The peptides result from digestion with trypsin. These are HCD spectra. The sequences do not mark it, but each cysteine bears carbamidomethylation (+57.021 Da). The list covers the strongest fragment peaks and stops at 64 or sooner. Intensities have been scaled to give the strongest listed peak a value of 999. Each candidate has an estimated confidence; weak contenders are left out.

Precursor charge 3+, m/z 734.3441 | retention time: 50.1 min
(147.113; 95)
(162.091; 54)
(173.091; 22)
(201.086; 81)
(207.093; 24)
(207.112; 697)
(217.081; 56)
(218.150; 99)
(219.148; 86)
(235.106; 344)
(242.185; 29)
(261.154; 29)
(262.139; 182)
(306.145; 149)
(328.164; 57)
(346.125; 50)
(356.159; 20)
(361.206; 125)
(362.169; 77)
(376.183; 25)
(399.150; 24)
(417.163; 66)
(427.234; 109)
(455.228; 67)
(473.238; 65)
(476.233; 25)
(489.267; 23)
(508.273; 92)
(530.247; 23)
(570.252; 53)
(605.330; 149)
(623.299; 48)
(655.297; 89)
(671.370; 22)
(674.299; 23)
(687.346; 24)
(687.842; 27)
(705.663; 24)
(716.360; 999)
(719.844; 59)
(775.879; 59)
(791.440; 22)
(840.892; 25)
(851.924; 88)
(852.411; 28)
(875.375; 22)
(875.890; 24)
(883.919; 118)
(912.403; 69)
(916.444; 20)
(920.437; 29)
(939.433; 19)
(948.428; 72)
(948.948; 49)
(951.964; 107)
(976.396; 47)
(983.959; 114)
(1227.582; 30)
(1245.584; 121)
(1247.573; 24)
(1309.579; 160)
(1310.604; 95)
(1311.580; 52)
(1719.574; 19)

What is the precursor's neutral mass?
Computed: 2200.010 Da. Method: (m/z − 1.00728) × 3.

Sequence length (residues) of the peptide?
Residues: 19.

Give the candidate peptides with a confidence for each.
SFAESEIKPHVTHM(ox)DEEAK
ID confidence: firm

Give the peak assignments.
- 147.11: y1
- 207.11: a2
- 218.15: y2
- 235.11: b2
- 306.15: b3
- 346.13: ESE internal
- 417.16: AESE internal
- 476.23: y4
- 655.30: y11++
- 674.30: y6-CH4SO
- 775.88: y13++
- 851.92: y15-CH4SO++
- 883.92: y15++
- 912.40: y8-CH4SO
- 916.44: y16-CH4SO++
- 939.43: y16-H2O++
- 948.43: y16++
- 951.96: y17-CH4SO++
- 976.40: y8
- 983.96: y17++
- 1245.58: y11-CH4SO
- 1309.58: y11